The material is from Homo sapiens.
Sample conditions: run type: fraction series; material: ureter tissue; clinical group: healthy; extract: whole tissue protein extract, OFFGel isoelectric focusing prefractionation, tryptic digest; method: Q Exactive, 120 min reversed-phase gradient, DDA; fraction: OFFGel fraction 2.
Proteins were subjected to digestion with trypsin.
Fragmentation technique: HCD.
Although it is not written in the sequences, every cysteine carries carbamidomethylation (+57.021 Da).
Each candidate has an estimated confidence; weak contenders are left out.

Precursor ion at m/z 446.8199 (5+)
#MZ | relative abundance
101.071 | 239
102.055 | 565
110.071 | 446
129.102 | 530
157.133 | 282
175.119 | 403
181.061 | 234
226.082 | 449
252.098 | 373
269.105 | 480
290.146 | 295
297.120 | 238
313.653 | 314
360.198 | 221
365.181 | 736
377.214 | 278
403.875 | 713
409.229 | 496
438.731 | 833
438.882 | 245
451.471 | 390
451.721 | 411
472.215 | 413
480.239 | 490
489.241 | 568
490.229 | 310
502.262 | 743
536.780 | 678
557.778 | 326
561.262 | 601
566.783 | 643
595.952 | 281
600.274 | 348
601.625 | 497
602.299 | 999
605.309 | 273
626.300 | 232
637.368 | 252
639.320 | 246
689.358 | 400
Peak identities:
- imm. Q, 101.07
- a1, 102.06
- y1, 175.12
- b2-H2O, 226.08
- y2, 290.15
- b3-H2O, 297.12
- y7++, 409.23
- y4-H2O, 472.22
- y4, 490.23
- y9++, 502.26
- y10-H2O++, 557.78
- y5, 561.26
- y10++, 566.78
- y16+++, 601.63
- y11++, 602.30
- y17+++, 639.32
- y6, 689.36
Interpretation: ENALDRAEQAEADKKAAEDR
Probability: 99%
Not ruled out: none in contention
Error: +0.4 ppm; Matched intensity: 45%